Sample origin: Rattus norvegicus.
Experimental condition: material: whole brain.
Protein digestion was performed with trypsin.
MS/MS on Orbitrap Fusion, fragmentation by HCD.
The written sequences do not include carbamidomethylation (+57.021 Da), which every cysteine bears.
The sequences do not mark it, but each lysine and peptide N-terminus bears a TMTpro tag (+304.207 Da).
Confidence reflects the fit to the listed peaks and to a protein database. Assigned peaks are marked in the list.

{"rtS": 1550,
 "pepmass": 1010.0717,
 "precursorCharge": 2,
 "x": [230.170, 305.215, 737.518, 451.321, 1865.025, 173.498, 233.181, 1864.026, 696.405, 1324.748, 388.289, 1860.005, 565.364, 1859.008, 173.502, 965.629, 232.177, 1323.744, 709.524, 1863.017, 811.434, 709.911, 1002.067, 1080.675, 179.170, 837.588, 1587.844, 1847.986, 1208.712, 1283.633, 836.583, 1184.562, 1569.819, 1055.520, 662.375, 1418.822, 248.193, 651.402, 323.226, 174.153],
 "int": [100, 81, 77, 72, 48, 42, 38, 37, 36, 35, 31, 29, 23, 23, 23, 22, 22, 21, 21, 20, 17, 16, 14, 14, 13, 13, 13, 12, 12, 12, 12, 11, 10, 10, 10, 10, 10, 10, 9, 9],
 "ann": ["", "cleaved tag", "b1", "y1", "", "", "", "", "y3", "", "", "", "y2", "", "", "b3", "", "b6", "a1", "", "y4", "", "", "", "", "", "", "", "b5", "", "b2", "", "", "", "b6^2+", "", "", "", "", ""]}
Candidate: KVENEDMNK - 99%
Monoisotopic mass: 2018.1288 Da | Share of listed intensity explained: 39% | Bond coverage: 7 of 8 | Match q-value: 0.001 | Residues whose order the peaks leave open: N4-E5